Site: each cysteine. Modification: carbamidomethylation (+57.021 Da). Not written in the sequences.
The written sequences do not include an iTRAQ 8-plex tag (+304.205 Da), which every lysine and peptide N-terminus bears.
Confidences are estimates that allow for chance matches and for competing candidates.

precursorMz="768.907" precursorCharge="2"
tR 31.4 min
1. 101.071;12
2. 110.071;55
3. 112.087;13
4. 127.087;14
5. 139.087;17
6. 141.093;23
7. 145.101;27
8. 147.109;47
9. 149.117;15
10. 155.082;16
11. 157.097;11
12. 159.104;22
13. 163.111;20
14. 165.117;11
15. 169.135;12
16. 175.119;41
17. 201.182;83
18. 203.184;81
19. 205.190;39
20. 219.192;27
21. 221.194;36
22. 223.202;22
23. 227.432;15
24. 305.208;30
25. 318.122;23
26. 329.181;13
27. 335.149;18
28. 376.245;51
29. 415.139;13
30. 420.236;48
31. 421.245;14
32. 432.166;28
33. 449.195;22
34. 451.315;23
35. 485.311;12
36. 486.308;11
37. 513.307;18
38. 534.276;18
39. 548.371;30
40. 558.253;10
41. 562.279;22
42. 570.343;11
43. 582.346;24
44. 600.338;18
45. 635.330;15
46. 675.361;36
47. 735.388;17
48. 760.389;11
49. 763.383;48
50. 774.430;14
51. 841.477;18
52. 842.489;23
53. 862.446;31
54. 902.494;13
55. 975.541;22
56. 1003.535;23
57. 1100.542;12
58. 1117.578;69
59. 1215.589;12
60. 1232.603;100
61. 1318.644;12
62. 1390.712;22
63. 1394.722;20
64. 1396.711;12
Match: N(deam)NTQVLINCR - very high
Modified residues: deamidation on N1; Theoretical neutral mass: 1535.8033 Da; Intensity explained: 34%; Bond coverage: 9 of 9; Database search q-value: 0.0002; From protein: Small nuclear ribonucleoprotein Sm D2 (SNRPD2, A0A8C2S1J6); Position in protein: 144-153; Measured neutral mass: 1535.799 Da
Assigned peaks: 101.071 is immonium Q | 112.087 is immonium R-NH3 | 175.119 is y1 | 318.122 is y2-NH3 | 329.181 is internal TQV | 335.149 is y2 | 420.236 is b1 | 432.166 is y3-NH3 | 449.195 is y3 | 534.276 is b2 | 562.279 is y4 | 635.330 is b3 | 675.361 is y5 | 760.389 is precursor-NH3 2+ | 763.383 is b4 | 774.430 is y6 | 862.446 is b5 | 902.494 is y7 | 975.541 is b6 | 1003.535 is y8 | 1100.542 is y9-NH3 | 1117.578 is y9

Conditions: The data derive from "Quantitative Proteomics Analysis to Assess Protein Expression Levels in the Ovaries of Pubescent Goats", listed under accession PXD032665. Sample species: Capra hircus. Recorded for this sample: strain: Anhui white goat; material: ovary; itraq mix: prepubertal and pubertal ovaries. The enzyme used for digestion was trypsin. Source instrument: Q Exactive HF.